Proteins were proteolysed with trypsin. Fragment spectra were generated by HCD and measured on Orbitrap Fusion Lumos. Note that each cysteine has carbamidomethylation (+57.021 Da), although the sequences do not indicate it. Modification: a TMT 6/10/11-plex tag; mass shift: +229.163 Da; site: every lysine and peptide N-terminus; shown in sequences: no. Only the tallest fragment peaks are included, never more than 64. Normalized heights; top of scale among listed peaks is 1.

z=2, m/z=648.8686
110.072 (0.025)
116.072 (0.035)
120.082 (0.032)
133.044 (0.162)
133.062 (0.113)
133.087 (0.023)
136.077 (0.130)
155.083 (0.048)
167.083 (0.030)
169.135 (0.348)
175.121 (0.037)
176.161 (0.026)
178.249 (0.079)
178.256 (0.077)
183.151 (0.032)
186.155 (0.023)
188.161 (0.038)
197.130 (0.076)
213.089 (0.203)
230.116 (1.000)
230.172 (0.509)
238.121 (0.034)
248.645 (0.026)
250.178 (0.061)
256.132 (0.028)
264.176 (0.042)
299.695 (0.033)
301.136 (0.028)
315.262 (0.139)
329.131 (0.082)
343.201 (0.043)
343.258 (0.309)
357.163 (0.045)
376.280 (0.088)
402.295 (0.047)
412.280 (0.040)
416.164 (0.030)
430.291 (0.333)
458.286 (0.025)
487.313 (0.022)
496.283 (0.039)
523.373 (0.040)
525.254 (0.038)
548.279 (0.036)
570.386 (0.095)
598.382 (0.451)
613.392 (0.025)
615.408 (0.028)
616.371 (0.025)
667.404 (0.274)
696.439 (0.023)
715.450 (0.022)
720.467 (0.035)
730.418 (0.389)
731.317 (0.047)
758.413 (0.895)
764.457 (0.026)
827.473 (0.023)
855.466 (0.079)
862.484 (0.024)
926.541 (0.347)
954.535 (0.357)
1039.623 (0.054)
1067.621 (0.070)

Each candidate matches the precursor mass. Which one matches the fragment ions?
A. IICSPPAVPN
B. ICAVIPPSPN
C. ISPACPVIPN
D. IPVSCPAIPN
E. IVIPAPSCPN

Answer: C, ISPACPVIPN. Matched b and y ions by option: 5 for A, 4 for B, 10 for C, 6 for D and 4 for E.

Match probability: 99%
Ion assignments:
133.062,y1 +N
230.116,y2 +P
343.201,y3 +I
343.258,b1 +I
430.291,b2 +S
598.382,b4 +PA
758.413,b5 +C
855.466,b6 +P
954.535,b7 +V
1067.621,b8 +I
213.089,y2-17
412.280,b2-18
315.262,a1
402.295,a2
570.386,a4
730.418,a5
827.473,a6
926.541,a7
1039.623,a8
169.135,int PV-28
197.130,int PV
238.121,int SPA-18
256.132,int SPA
329.131,int PAC
357.163,int CPV
416.164,int SPAC
525.254,int PACPV
133.044,immonium C(cam)
230.172,cleaved tag